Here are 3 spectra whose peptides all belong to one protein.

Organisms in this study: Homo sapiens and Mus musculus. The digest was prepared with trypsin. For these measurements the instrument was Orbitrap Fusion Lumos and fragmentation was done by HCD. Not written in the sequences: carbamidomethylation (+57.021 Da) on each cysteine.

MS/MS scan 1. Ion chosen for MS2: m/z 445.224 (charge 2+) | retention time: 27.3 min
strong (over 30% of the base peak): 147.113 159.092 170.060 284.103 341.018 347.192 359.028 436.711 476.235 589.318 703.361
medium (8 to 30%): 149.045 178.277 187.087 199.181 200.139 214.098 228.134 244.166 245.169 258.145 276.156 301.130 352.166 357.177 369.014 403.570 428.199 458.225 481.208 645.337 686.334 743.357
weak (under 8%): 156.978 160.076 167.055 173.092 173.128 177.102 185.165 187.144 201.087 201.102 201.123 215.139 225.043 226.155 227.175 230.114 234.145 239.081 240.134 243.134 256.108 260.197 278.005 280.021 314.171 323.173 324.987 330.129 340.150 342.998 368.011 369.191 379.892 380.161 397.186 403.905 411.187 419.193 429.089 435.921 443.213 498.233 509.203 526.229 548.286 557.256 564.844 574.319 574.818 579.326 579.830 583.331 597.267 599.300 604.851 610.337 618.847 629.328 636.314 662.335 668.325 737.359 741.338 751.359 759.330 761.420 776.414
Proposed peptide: WNLEAEK
Posterior probability: 99%
Assigned peaks:
y1: 147.113
y2: 276.156
y3: 347.192
y4: 476.235
y5: 589.318
y6: 703.361
b2: 301.130
y2-H2O: 258.145
y4-H2O: 458.225
y6-NH3: 686.334
b2-NH3: 284.103
b3-NH3: 397.186
b4-NH3: 526.229
b5-NH3: 597.267
p-NH3²⁺: 436.711
internal-EA-CO: 173.092
internal-NL-CO: 200.139
internal-EA: 201.087
internal-LE-CO: 215.139
internal-NL: 228.134
internal-LE: 243.134
internal-LEA: 314.171
internal-EAE: 330.129
internal-NLE: 357.177
internal-LEAE: 443.213
immonium W: 159.092

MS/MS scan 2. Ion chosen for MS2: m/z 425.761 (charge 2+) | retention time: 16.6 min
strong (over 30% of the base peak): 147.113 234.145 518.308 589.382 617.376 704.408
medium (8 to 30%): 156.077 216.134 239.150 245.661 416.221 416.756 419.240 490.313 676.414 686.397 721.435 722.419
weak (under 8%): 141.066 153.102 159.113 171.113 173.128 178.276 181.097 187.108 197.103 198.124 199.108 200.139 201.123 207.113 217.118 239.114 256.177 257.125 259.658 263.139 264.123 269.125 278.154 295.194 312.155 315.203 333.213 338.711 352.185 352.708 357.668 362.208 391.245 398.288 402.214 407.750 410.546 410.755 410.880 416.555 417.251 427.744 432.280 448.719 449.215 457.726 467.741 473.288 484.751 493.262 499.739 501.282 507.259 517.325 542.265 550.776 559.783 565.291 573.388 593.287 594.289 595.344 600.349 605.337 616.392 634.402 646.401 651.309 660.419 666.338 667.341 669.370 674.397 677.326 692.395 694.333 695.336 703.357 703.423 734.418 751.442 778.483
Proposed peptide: VRYVVSK
Posterior probability: 99%
Assigned peaks:
y1: 147.113
y2: 234.145
y3: 333.213
y4: 432.280
y5: 595.344
y6: 751.442
b2: 256.177
b3: 419.240
b4: 518.308
b4²⁺: 259.658
b5: 617.376
b6: 704.408
b6²⁺: 352.708
y2-H2O: 216.134
y2-NH3: 217.118
y3-H2O: 315.203
y6-NH3: 734.418
b2-NH3: 239.150
b3-NH3: 402.214
b4-NH3: 501.282
b5-NH3: 600.349
b6-H2O: 686.397
a3: 391.245
a4: 490.313
a5: 589.382
a6: 676.414
p-H2O²⁺: 416.756
p-NH3²⁺: 417.251
internal-VS-CO: 159.113
internal-VS: 187.108
internal-YV: 263.139
internal-YVV: 362.208

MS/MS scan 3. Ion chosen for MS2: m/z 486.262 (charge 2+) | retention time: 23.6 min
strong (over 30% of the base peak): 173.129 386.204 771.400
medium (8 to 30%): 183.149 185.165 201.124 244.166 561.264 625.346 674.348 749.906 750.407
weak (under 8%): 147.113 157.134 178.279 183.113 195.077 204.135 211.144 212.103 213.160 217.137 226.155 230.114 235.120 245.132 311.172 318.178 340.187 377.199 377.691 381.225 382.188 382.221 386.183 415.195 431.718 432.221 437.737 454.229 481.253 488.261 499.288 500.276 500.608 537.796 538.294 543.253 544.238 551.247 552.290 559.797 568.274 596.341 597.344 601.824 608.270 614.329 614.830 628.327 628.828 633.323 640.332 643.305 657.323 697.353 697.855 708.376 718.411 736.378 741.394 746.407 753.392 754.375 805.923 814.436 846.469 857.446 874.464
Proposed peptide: SLPLENNGK
Posterior probability: 99%
Assigned peaks:
y1: 147.113
y2: 204.135
y3: 318.178
y4: 432.221
y5: 561.264
y6: 674.348
y7: 771.400
y7²⁺: 386.204
b2: 201.124
y4-NH3: 415.195
y5-H2O: 543.253
y5-NH3: 544.238
y6-NH3: 657.323
y7-H2O: 753.392
y7-NH3: 754.375
y7-H2O²⁺: 377.199
y7-NH3²⁺: 377.691
b2-H2O: 183.113
a2: 173.129
internal-LP-CO: 183.149
internal-LP: 211.144
internal-PLE: 340.187
internal-PLEN: 454.229
internal-PLENN: 568.274

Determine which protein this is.
BRCA1-associated RING domain protein 1 (BARD1, Q99728, Homo sapiens).

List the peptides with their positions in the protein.
VRYVVSK (154-160), WNLEAEK (218-224), SLPLENNGK (313-321).

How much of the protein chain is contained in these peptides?
Residues covered: 23; residues in the protein: 777; coverage: 3%.